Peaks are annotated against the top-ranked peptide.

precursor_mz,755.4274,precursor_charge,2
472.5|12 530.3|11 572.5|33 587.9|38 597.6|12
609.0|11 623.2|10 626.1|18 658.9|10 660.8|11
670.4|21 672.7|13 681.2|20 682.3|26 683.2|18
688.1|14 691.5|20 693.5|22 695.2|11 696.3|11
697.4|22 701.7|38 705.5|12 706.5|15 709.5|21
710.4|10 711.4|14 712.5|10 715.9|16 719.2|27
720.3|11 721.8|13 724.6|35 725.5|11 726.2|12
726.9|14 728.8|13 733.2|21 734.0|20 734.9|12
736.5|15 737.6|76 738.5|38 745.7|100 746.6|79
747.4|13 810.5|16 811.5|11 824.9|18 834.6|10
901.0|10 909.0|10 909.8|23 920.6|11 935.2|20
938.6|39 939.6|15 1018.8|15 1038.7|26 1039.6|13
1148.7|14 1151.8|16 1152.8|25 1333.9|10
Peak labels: {"y5": 572.5, "y6 +H": 709.5, "y7 +T": 810.5, "y8 +V": 909.8, "y9 +E": 1038.7, "y10 +I": 1151.8, "y11^2 +V": 626.1, "b4": 472.5, "b8": 938.6, "b10 +PI": 1148.7, "y6-H2O": 691.5, "b8-H2O": 920.6, "y6+i": 710.4, "y7+i": 811.5, "b8+i": 939.6, "y9+i": 1039.6}
Proposed sequence: MKVIEVTHPIQSK (high)
Modifications: none
Calculated monoisotopic mass: 1508.8385 Da
Precursor mass error: +1.2 ppm
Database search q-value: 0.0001
Residues whose order the peaks leave open: M1-K2, P9-I10, Q11-K13

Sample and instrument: The sample under study is from Staphylococcus aureus. Experimental condition: genotype: wild type; treatment: albumin bait; extract: albumin pull-down. Enzyme: trypsin. Instrument and fragmentation method: LTQ Orbitrap Elite, CID. MS2 resolution: low (0.5 m/z tolerance).